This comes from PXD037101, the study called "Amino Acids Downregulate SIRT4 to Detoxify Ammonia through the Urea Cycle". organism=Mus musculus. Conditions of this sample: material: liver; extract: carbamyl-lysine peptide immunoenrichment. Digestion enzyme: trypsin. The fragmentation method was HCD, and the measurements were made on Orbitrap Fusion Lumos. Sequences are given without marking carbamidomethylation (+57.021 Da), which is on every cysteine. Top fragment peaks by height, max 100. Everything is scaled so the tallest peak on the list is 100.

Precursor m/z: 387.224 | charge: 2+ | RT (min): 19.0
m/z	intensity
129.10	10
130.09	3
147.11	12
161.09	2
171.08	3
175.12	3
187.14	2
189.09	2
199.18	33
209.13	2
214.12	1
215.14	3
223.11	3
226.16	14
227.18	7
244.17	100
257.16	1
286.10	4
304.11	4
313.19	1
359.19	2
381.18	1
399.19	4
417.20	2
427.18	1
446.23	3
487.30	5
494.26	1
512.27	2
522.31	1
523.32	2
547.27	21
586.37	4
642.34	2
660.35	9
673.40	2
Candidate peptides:
* LLTSDPK | 0.99
Mods: none; Chemical formula: C34H60N8O12; Bonds covered: 6 of 6; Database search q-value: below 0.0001; Source protein: Succinate--CoA ligase [GDP-forming] subunit beta, mitochondrial (Suclg2, Q9Z2I8); Location: 349-355; Protein's organism: Mus musculus
Peak assignments: 129.10 = y1-H2O+ | 130.09 = y1-NH3+ | 147.11 = y1+ | 161.09 = TS-CO internal | 171.08 = TS-H2O internal | 187.14 = LT-CO internal | 189.09 = TS internal | 199.18 = a2+ | 215.14 = LT internal | 226.16 = y2-H2O+ | 227.18 = b2+ | 244.17 = y2+ | 286.10 = TSD-H2O internal | 304.11 = TSD internal | 359.19 = y3+ | 417.20 = LTSD internal | 446.23 = y4+ | 512.27 = b5-H2O+ | 547.27 = y5+ | 642.34 = y6-H2O+ | 660.35 = y6+